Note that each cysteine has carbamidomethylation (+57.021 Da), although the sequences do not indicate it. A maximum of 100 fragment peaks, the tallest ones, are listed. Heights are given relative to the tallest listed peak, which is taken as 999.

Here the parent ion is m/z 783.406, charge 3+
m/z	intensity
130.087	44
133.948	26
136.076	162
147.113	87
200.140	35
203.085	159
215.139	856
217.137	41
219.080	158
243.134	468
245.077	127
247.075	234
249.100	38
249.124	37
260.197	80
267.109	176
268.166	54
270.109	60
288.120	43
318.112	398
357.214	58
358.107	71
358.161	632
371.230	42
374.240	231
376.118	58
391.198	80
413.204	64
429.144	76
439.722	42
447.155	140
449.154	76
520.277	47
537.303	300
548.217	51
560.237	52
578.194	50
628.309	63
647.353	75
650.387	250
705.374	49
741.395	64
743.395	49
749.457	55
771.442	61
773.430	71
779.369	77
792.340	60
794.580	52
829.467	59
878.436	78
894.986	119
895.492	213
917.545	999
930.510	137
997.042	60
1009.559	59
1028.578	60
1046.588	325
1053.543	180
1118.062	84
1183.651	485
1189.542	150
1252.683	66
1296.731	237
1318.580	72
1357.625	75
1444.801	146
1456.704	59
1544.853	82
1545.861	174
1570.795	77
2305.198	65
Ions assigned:
  147.113 y1+
  260.197 y2+
  374.240 y3+
  537.303 y4+
  650.387 y5+
  749.457 y6+
  917.545 y8+
  1046.588 y9+
  1183.651 y10+
  1296.731 y11+
  1544.853 y13+
  829.467 y14++
  894.986 y15++
  930.510 y16++
  1053.543 y18++
  1118.062 y19++
  243.134 b2+
  358.161 b3+
  560.237 b5+
  130.087 y1-NH3+
  357.214 y3-NH3+
  520.277 y4-NH3+
  1028.578 y9-H2O+
  215.139 a2+
  203.085 int(MA)
  219.080 int(DM-CO)
  245.077 int(ED)
  247.075 int(DM)
  249.100 int(HE-H2O)
  249.124 int(TF)
  267.109 int(HE)
  268.166 int(PAV)
  318.112 int(DMA)
  358.107 int(EDM-H2O)
  376.118 int(EDM)
  391.198 int(LYN)
  447.155 int(EDMA)
  449.154 int(DMAM)
  136.076 immonium Y
  895.492 y15++ M+1
Interpretation: IEDMAMLTFLHEPAVLYNLK
Match confidence: 99%
Other contenders: n/a
Mods: none
Explained intensity: 78%
Backbone bonds with an ion: 17 of 19
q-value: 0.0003
Neutral mass: 2347.196 Da
Order not fixed by the main ion series: T8-F9, P13-A14

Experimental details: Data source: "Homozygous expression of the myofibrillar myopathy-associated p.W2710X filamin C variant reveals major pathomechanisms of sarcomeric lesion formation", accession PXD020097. Organism of origin: Mus musculus. The sample: material: soleus muscle fiber sarcoplasm, laser-microdissected; extract: tryptic digest. Protein cleavage by trypsin. Instrument | Q Exactive.